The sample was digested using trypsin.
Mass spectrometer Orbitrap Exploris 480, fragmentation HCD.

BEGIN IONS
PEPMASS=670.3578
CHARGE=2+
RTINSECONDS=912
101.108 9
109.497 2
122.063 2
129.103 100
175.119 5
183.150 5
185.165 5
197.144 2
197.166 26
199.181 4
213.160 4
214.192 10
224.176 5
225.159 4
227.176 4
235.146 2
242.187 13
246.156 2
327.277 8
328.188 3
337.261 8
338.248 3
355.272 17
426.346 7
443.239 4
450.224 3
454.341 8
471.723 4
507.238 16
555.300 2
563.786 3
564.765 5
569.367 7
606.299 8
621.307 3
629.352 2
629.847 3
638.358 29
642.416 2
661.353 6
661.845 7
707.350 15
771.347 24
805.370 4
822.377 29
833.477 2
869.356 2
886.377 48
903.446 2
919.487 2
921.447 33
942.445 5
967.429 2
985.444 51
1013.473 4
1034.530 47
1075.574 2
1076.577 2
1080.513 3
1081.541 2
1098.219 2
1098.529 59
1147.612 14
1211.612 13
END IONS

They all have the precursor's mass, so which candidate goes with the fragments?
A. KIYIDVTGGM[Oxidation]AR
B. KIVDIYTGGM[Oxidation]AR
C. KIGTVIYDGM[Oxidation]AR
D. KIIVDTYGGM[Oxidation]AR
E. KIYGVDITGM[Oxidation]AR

D, namely KIIVDTYGGM[Oxidation]AR. Compare the matched b and y ions: 10 for A, 10 for B, 6 for C, 13 for D and 6 for E.

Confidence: 0.99
Peaks accounted for:
mz,ion
101.108,a(1)
175.119,y(1)
185.165,int. IV-CO
199.181,int. II-CO
213.160,int. IV
214.192,a(2)
224.176,b(2)-H2O
225.159,b(2)-NH3
227.176,int. II
242.187,b(2)
246.156,y(2)
327.277,a(3)
328.188,int. IVD
337.261,b(3)-H2O
338.248,b(3)-NH3
355.272,b(3)
426.346,a(4)
443.239,y(5)-CH4SO
454.341,b(4)
507.238,y(5)
569.367,b(5)
606.299,y(6)-CH4SO
638.358,precursor-CH4SO²⁺
661.353,precursor-H2O²⁺
661.845,precursor-NH3²⁺
707.350,y(7)-CH4SO
771.347,y(7)
822.377,y(8)-CH4SO
833.477,b(7)
869.356,y(8)-NH3
886.377,y(8)
921.447,y(9)-CH4SO
967.429,y(9)-H2O
985.444,y(9)
1034.530,y(10)-CH4SO
1080.513,y(10)-H2O
1098.529,y(10)
1147.612,y(11)-CH4SO
1211.612,y(11)